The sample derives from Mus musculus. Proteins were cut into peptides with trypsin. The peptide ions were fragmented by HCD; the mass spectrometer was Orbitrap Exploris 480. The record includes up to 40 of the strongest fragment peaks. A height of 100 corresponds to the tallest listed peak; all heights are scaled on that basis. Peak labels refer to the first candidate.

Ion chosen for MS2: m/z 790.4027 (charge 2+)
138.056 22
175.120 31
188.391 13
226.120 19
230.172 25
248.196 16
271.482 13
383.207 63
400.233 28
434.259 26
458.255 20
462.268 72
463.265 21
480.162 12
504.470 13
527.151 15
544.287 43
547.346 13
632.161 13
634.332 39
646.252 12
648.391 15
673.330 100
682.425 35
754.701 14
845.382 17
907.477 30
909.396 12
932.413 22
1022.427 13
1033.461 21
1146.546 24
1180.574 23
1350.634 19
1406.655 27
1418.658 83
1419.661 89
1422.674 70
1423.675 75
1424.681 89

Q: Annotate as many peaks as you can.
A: 175.120 = y1, 400.233 = y3, 544.287 = y5, 673.330 = y6, 845.382 = y8, 932.413 = y9, 1033.461 = y10, 1146.546 = y11, 434.259 = b1, 547.346 = b2, 648.391 = b3, 907.477 = b6, 1180.574 = b9, 383.207 = y3-NH3

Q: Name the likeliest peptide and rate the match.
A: (tmtpro)-ELTSGDEGSPQR
Match probability: 0.99